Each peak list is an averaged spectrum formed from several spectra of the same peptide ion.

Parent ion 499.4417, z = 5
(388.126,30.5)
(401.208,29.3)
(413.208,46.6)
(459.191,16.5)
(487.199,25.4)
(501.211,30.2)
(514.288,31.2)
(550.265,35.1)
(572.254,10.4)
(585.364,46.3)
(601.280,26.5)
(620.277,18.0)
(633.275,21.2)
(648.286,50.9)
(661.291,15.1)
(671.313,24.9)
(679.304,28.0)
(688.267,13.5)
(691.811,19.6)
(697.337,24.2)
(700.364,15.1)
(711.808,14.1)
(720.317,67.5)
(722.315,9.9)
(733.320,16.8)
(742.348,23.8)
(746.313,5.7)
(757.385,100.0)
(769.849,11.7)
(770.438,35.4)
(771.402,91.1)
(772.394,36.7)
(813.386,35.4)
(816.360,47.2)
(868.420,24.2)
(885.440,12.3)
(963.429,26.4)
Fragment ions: 388.126 EEE internal, 413.208 y(3), 487.199 EEEV internal, 501.211 b(4), 550.265 y(4), 648.286 y(11)++, 661.291 y(5)-H2O, 671.313 b(6), 679.304 y(5), 691.811 y(12)++, 711.808 y(13)-NH3++, 720.317 y(13)++, 742.348 b(7), 769.849 y(14)++, 813.386 b(8), 816.360 y(6), 963.429 y(7)
Likeliest peptide: IEEEVAAAAAVGSGGFAFHEHHEK - near certain, 99%
Modified residues: none
Chemical formula: C110H161N31O36
Matched intensity: 48%

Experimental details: This sample is of Zea mays origin. These are CID spectra.